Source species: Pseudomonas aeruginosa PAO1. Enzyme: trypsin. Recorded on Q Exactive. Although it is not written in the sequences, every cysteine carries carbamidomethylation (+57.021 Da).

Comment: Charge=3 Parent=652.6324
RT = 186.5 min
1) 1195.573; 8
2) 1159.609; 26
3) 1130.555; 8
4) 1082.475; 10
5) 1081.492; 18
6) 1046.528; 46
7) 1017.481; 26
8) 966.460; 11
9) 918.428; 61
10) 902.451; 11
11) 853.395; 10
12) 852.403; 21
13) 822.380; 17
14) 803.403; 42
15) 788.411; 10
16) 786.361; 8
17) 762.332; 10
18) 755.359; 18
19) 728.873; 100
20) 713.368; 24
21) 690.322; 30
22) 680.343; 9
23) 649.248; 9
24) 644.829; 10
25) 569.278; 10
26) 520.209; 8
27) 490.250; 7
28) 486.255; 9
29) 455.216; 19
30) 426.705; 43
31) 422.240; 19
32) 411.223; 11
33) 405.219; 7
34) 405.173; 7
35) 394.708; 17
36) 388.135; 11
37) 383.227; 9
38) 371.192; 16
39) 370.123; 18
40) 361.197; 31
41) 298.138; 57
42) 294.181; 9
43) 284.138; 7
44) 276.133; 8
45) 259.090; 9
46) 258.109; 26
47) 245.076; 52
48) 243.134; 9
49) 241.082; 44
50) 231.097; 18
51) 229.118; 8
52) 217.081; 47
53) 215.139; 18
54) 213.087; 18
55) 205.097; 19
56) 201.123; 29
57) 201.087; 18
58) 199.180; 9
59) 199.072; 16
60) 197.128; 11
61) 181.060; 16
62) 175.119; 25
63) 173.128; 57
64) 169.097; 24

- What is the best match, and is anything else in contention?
  DEFGAELLDGGPWM[Oxidation]QFK (prob. 99%)

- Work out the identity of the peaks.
  - 217.081: a2
- 245.076: b2
- 258.109: internal GAE
- 276.133: internal FGA
- 294.181: y2
- 371.192: internal GAEL
- 394.708: y6-64^2
- 405.219: y3-17
- 422.240: y3
- 426.705: y6^2
- 455.216: y7^2
- 520.209: b5
- 569.278: y4
- 649.248: b6
- 755.359: y5
- 762.332: b7
- 788.411: y6-64
- 852.403: y6
- 902.451: y8-64
- 966.460: y8
- 1017.481: y9-64
- 1081.492: y9
Looks chimeric with: EEEIPAELKDLAEEWR (3+, m/z 652.99): y1 175.119, b2 259.090, y2 361.197, b3 388.135, y5 690.322, y6 803.403, y7 918.428, y8 1046.528, y9 1159.609